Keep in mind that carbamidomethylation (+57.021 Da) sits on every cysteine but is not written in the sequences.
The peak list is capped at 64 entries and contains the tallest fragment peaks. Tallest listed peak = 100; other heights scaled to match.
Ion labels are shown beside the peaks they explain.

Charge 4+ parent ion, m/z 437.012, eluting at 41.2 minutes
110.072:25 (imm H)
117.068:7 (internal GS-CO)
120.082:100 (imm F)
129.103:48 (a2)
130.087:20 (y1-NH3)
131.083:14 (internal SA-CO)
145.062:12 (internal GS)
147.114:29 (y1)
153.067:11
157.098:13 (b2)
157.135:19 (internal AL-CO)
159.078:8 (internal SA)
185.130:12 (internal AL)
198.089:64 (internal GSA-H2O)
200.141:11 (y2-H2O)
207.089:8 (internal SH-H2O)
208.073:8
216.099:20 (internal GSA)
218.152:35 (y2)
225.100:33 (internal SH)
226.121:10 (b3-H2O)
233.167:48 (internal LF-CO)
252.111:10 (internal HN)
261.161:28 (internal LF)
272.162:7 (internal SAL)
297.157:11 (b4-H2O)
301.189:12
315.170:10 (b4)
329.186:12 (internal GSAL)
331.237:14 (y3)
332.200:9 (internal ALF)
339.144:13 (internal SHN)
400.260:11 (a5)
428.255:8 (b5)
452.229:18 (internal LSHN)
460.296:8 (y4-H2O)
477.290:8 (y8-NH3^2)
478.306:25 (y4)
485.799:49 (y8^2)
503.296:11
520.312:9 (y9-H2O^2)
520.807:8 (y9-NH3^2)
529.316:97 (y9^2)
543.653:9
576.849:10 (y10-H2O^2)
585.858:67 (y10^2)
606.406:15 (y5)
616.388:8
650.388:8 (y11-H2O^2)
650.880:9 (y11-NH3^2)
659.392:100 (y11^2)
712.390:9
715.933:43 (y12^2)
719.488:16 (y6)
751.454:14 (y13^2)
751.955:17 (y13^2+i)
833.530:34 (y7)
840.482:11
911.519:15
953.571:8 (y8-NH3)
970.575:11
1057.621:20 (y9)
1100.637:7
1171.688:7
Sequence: VGSALFLSHNLKFLAK (0.99)
Modifications: none
Molecular formula: C83H133N21O20
Monoisotopic mass: 1744.0036 Da
Explained intensity: 91%
Bond coverage: 14 of 15
Precursor neutral mass: 1744.019 Da

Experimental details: The sample was taken from Homo sapiens. The protein sample was treated with trypsin for digestion. Frag. method: HCD.